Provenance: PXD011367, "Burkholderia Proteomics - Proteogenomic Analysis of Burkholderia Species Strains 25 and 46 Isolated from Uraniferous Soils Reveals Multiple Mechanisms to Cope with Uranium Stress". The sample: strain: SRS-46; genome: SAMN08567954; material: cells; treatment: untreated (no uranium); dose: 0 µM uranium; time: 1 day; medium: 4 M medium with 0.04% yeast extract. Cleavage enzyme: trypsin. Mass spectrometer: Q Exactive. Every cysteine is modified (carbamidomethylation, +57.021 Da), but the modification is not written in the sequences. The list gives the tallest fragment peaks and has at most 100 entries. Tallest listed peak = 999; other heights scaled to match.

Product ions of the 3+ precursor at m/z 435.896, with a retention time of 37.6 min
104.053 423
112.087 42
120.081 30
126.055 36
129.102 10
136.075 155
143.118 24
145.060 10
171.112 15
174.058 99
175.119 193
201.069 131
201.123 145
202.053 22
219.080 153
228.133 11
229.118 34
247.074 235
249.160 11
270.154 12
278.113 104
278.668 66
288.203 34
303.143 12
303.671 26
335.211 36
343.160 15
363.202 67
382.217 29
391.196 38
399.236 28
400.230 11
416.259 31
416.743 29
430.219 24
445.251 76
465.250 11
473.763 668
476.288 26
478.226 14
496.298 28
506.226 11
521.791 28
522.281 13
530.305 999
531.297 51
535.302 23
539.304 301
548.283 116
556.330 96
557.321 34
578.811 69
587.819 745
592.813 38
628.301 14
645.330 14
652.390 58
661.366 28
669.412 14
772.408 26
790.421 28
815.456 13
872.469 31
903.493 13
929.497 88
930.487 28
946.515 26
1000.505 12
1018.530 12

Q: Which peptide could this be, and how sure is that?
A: MDLGGYLPQRR (almost certain, 99%)

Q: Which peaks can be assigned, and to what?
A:
m/z 530.305: y9++
m/z 587.819: y10++
m/z 473.763: y8++
m/z 104.053: immonium M
m/z 539.304: y4-NH3
m/z 247.074: b2
m/z 175.119: y1
m/z 136.075: immonium Y
m/z 219.080: a2
m/z 201.123: internal DL-CO
m/z 278.113: internal GGY
m/z 556.330: y4
m/z 929.497: y8-NH3
m/z 445.251: y7++
m/z 578.811: y10-H2O++
m/z 278.668: y4++
m/z 652.390: y5-NH3
m/z 112.087: immonium R-NH3
m/z 391.196: internal LGGY
m/z 335.211: y5++
m/z 229.118: internal DL
m/z 872.469: y7-NH3
m/z 416.743: y6++
m/z 382.217: internal PQR
m/z 521.791: y9-NH3++
m/z 946.515: y8
m/z 430.219: prec-NH3+++
m/z 143.118: internal LG-CO
m/z 343.160: internal DLGG
m/z 171.112: internal LG
m/z 669.412: y5
m/z 815.456: y6-NH3
m/z 270.154: y4-NH3++
m/z 465.250: y8-NH3++
m/z 228.133: internal LGG
Probable second peptide in the scan: YRLDLNDQLR (3+, m/z 435.90): y2 288.203, y3 416.259, b4 548.283, y5 645.330, b5 661.366